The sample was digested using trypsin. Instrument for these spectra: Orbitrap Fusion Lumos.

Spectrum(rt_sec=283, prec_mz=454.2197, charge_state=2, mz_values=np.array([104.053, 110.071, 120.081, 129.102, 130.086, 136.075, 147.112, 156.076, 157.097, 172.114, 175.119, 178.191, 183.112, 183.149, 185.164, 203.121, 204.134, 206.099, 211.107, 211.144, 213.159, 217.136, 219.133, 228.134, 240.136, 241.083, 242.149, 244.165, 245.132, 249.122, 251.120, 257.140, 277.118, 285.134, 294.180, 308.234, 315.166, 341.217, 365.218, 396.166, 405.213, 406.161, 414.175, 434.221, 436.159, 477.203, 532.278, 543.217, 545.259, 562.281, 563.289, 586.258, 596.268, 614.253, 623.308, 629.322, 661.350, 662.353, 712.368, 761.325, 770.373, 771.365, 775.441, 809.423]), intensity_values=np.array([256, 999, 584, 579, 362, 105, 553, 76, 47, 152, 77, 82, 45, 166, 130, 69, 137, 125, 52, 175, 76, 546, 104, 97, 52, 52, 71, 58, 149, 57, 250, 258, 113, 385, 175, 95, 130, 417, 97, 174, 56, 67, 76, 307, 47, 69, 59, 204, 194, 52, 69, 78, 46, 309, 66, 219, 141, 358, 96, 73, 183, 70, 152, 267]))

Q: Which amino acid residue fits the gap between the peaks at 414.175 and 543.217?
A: The peaks are 129.042 apart, matching glutamate (E) with residue mass 129.043.

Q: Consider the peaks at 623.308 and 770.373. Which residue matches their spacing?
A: Gap 147.065: phenylalanine (F), residue mass 147.068.

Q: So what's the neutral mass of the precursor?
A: From (m/z − 1.00728) × 2 we get 906.425 Da.

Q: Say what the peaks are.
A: 147.11: y1 +K | 294.18: y2 +F | 365.22: y3 +A | 623.31: y5 +EE | 770.37: y6 +F | 285.13: b2 +HF | 414.18: b3 +E | 543.22: b4 +E | 614.25: b5 +A | 761.33: b6 +F | 129.10: y1-18 | 130.09: y1-17 | 396.17: b3-18 | 257.14: a2 | 586.26: a5 | 406.16: int. FEE | 110.07: H immonium | 120.08: F immonium

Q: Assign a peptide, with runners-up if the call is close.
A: HFEEAFK (prob. 0.99)

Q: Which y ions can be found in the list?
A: y1, y2, y3, y5 and y6.

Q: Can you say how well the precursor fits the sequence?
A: Error in ppm: +1.4 (calculated m/z 454.2191).